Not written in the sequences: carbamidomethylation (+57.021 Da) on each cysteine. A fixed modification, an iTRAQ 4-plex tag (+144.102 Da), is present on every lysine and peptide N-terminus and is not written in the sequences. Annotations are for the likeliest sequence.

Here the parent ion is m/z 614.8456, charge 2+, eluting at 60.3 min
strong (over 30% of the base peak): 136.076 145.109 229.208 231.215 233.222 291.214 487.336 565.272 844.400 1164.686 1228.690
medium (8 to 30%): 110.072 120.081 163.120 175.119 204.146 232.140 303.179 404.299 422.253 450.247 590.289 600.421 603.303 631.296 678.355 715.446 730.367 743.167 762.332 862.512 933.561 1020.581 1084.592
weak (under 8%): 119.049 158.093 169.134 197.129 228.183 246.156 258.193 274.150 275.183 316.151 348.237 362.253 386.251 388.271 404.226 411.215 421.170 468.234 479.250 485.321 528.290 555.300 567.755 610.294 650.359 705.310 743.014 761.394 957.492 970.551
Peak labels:
291.214: y1 +K
404.299: y2 +L
232.140: b1 +S
303.179: b2 +A
450.247: b3 +F
565.272: b4 +D
678.355: b5 +I
487.336: y3-CH4SO
600.421: y4-CH4SO
715.446: y5-CH4SO
862.512: y6-CH4SO
761.394: b6-CH4SO
204.146: a1
275.183: a2
422.253: a3
650.359: a5
1228.690: precursor
120.081: Imm-F
145.109: cleaved tag
Assignment: SAFDIM[Oxidation]LK
Probability correct: 0.99
Elemental formula: C50[13C]6H93N11[15N]2O15S
Monoisotopic mass: 1227.6777 Da
Measured neutral mass: 1227.677 Da

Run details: Species: Neisseria gonorrhoeae. Sample conditions: material: cells; medium: GC agar; time: 20 h growth; extract: whole-cell lysate, tryptic peptides; itraq channels: reference strain ATCC 49226 (114) and three cephalosporin-resistant clinical isolates (115, 116, 117). For digestion, trypsin was used. Spectra were acquired on Q Exactive.